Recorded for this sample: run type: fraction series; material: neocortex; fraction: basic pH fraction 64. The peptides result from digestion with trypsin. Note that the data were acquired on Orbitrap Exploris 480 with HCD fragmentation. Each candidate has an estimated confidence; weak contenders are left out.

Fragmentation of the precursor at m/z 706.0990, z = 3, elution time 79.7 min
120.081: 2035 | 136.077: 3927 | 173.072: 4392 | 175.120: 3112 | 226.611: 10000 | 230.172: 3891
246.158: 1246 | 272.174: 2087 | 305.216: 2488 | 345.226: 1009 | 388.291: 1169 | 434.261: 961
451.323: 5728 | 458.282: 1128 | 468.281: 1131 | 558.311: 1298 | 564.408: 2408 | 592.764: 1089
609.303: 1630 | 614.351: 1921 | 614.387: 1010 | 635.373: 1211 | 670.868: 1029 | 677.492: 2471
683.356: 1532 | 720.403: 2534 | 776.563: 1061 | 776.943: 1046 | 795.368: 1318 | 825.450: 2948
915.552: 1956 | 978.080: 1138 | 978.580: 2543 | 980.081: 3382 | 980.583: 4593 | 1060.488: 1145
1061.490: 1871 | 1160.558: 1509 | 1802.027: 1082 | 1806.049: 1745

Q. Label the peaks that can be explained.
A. 451.323 is y1 +K[+304.2071], 564.408 is y2 +L, 677.492 is y3 +L, 776.563 is y4 +V, 434.261 is b1 +[+304.2071]-E, 670.868 is b6^2, 720.403 is b7^2 +V, 776.943 is b8^2 +L, 305.216 is whole tag

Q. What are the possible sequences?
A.
* [+304.2071]-ESEEK[+304.2071]EVLLK[+304.2071] - near certain